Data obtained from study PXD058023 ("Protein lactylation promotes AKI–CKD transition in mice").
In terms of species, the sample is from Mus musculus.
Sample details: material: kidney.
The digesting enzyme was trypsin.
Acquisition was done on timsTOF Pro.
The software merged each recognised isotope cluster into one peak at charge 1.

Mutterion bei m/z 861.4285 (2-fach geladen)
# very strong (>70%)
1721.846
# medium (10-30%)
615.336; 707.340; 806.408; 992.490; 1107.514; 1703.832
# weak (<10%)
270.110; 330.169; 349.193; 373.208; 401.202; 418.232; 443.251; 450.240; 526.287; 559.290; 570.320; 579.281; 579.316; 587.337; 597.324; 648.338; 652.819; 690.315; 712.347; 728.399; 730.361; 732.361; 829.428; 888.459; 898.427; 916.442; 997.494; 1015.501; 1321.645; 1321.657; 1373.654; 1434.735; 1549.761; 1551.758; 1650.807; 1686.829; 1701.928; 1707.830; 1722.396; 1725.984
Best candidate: ATDLK[hydroxyisobutyryl]DWVQETMAK
Match confidence: 0.90
Competing matches: nothing close
Molecular formula: C75H120N18O26S
Calculated mass: 1720.8342 Da
Intensity explained: 85%
Cleavages seen: 11 of 13
Protein match: Haptoglobin (Hp, Q61646)
Location: 333-346
Organism: Mus musculus
Neutral mass: 1720.842 Da
Residues whose order the peaks leave open: M12-K14
Assigned peaks: 1721.846 (parent), 1107.514 (y9), 806.408 (y7), 707.340 (y6), 615.336 (b5), 992.490 (y8), 1321.645 (y10), 579.281 (y5), 916.442 (b7), 1434.735 (y11), 730.361 (b6), 401.202 (b4), 1549.761 (y12), 597.324 (b5-H2O), 450.240 (y4), 587.337 (a5), 712.347 (b6-H2O), 443.251 (int DLK[hydroxyisobutyryl]), 1015.501 (b8), 349.193 (y3), 373.208 (a4), 690.315 (y6-NH3), 1650.807 (y13), 330.169 (int K[hydroxyisobutyryl]D), 997.494 (b8-H2O), 1373.654 (b11), 898.427 (b7-H2O), 270.110 (b3-H2O), 652.819 (y10-NH3 2+)